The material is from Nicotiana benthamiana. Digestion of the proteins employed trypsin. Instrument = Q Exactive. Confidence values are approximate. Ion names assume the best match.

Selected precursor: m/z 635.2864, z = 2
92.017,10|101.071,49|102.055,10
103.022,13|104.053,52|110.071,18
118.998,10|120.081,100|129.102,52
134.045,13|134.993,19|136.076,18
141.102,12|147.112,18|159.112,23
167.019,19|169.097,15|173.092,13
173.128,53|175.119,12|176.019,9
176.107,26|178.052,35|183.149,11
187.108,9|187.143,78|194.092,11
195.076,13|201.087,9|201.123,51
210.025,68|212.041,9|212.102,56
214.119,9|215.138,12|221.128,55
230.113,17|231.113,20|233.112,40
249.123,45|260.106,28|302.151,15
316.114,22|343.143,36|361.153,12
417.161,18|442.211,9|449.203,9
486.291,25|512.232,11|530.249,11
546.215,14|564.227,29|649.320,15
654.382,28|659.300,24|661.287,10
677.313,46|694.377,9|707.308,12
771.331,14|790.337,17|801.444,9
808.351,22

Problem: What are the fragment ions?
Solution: imm. Q (101.071); imm. E (102.055); imm. M (104.053); imm. F (120.081); y1 (134.045); a2 (221.128); b2-H2O (231.113); y2 (233.112); b2 (249.123); b3-H2O (302.151); int AED (316.114); int MQT-H2O (343.143); int MQT (361.153); int TAED (417.161); b4 (449.203); b5-H2O (546.215); b5 (564.227); a6 (649.320); b6-H2O (659.300); b6 (677.313); b7-H2O (790.337); b7 (808.351)

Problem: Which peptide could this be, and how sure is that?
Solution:
1) FTAEDIMQTVD (0.99)

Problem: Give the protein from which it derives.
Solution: 60S ribosomal protein L26-1 (LOC104248057, A0A1U7YTL2, Nicotiana sylvestris), residues 136 to 146; number of other genes with the same peptide: 2.